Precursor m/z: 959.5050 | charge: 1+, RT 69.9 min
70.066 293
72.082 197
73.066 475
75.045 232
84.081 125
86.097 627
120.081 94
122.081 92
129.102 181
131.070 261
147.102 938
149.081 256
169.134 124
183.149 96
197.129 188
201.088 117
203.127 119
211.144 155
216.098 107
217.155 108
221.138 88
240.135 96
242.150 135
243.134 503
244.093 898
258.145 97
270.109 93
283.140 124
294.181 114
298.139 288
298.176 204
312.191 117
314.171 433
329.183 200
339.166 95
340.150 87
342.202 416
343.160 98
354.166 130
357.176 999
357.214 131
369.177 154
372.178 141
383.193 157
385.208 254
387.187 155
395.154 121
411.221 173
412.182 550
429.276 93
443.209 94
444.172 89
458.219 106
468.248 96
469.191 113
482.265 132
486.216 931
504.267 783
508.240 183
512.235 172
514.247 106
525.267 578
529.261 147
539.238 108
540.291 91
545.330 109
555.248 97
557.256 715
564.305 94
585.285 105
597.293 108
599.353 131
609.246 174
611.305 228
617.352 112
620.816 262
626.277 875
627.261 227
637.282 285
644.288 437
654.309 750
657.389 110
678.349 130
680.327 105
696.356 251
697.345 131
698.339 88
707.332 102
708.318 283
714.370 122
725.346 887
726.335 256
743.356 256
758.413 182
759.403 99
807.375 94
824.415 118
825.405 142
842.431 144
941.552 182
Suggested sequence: NELEASVVV
Probability correct: 99%
Competing matches: none close
Molecular formula: C41H70N10O16
Precursor error: +0.6 ppm
Explained intensity: 40%
Backbone bonds with an ion: 7 of 8
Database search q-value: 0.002
Protein: MAP kinase-interacting serine/threonine-protein kinase 2 (MKNK2, Q9HBH9)
Residues: 178-186
Taxon: Homo sapiens
Observed mass: 958.498 Da
Order not fixed by the main ion series: N1-E2
Assigned peaks:
y2: 217.155
b2: 244.093
b3: 357.176
b4: 486.216
b5: 557.256
b6: 644.288
b7: 743.356
b8: 842.431
b4-17: 469.191
b6-18: 626.277
b6-17: 627.261
b7-18: 725.346
b7-17: 726.335
b8-18: 824.415
b8-17: 825.405
a2: 216.098
a3: 329.183
a5: 529.261
internal ASV-18: 240.135
internal ASV: 258.145
internal LEA: 314.171
internal ELE-18: 354.166
internal ASVV: 357.214
internal ELE: 372.178
internal EASV: 387.187
imm(V): 72.082
imm(L/I): 86.097

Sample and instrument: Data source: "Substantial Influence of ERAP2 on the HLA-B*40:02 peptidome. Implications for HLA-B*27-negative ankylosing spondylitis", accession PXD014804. The sample was sourced from Homo sapiens. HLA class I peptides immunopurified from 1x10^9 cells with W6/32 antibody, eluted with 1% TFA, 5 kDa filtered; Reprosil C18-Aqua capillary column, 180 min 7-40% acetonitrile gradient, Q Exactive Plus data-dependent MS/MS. The sample: strain: HMy2.C1R transfected with HLA-B*40:02; material: B lymphoblastoid cells; extract: HLA class I-bound peptides (W6/32 immunoaffinity, acid elution). Keep in mind that nobody digested this sample with a protease before measuring it. Fragmentation used: HCD.